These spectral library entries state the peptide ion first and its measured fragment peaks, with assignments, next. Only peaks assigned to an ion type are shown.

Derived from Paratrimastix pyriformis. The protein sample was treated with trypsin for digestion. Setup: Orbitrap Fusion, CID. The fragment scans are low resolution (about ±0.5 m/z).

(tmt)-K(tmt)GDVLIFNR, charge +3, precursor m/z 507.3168
175.18 4 y1
294.37 2 b1++
331.73 8 y5++
380.34 100 b3++
429.94 11 b4++ or y7-H2O++
436.23 3 y3
486.40 38 b5++
501.66 39 precursor-H2O+++
542.90 32 b6++
549.32 4 y4
616.42 17 b7++ or a2
662.33 6 y5
673.37 20 b8++
761.39 28 y6
762.48 7 y6 M+1
Estimated confidence: 0.99

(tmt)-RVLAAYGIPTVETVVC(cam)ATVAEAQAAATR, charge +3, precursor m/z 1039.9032
671.50 8 y7-NH3
686.00 11 b11++
688.25 26 y7
689.45 13 y7 M+1
750.64 38 b12++
817.48 49 y8
818.55 12 y8 M+1
841.62 35 b14-H2O++
850.62 68 b14++
888.56 100 y9
899.98 36 b15++
974.50 9 y19++
980.15 51 b16++
987.45 31 y10
988.62 15 y10 M+1
1015.79 62 b17++
1023.07 13 y20++
1057.36 45 b18-H2O++
1073.71 29 b8
1074.62 14 b8 M+1
1088.72 52 y11
1089.59 15 y11 M+1
1151.45 87 b20++
1159.60 44 y12
1160.71 11 y12 M+1
1215.88 48 b21++
1251.40 16 b22++
1315.58 23 b23++
1319.79 51 y13
1320.82 25 y13 M+1
1351.10 21 b24++
1386.29 8 b25++
1418.75 32 y14
1422.26 16 b26++
1700.16 8 b14
Estimated confidence: 0.99

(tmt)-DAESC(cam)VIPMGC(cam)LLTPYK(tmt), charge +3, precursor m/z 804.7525
376.32 6 y1
539.25 4 y2
545.18 3 b3
636.39 100 y3
637.41 31 y3 M+1
696.09 17 y10-H2O++
705.19 30 y10++
761.43 2 y11++
773.30 23 b12-H2O++ or b12-NH3++
782.12 16 b12++
838.69 31 b13++
850.45 6 y5
888.79 30 b14++
891.44 12 b6
892.33 4 b6 M+1
1004.50 69 b7
1005.59 50 b7 M+1
1232.66 2 b9
1408.81 3 y10
Estimated confidence: 0.99

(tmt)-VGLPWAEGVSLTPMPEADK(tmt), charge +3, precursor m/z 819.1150
376.35 3 y1
394.89 8 y5++
499.34 5 b3
500.37 1 b3 M+1
508.97 20 y7++
520.47 9 b8++
559.49 9 y8++
562.30 3 y3
570.05 23 b9++
604.27 9 b10-H2O++
607.03 3 y9-H2O++
613.40 5 b10++
650.51 4 y10-H2O++
661.15 36 b11-H2O++
670.10 6 b11++
720.72 100 b12++
782.53 3 b5
788.41 15 y5
789.47 5 y5 M+1
834.62 2 b14++
853.59 2 b6
854.59 2 b6 M+1
919.48 3 y6
920.49 2 y6 M+1
982.55 3 b7
1016.59 53 y7
1039.62 3 b8
1117.60 13 y8
1118.64 9 y8 M+1
1138.72 8 b9
1139.70 5 b9 M+1
1207.80 2 b10-H2O
1225.69 1 b10
1338.86 2 b11
1439.93 5 b12
Estimated confidence: 0.99

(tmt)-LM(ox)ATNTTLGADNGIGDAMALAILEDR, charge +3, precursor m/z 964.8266
290.18 8 y2
419.20 25 y3
420.22 4 y3 M+1
532.27 72 y4
574.97 13 b9++
645.34 54 y5
646.44 15 y5 M+1
662.37 4 b4
698.33 4 y6-H2O
716.38 62 y6
717.48 17 y6 M+1
753.61 100 b13++
776.34 6 b5
801.37 18 b14-H2O++ or b14-NH3++
809.77 18 b14++
829.55 38 y7
830.48 19 y7 M+1
838.42 8 b15++
877.50 8 b6
900.46 32 y8
901.60 35 y18++
931.40 20 b17++
978.66 16 b7
979.77 9 b7 M+1
997.28 26 b18++
1023.69 13 b19-H2O++
1031.57 20 y9
1032.78 87 b19++
1089.33 78 b20++
1091.63 44 b8
1092.79 22 b8 M+1
1102.71 10 y10
1103.63 6 y10 M+1
1116.03 12 y22++
1124.58 39 b21++
1148.72 5 b9
1149.75 4 b9 M+1
1217.76 12 y11
1218.62 9 y11 M+1
1219.77 15 b10
1220.76 13 b10 M+1
1274.75 55 y12
1334.82 8 b11
Estimated confidence: 0.99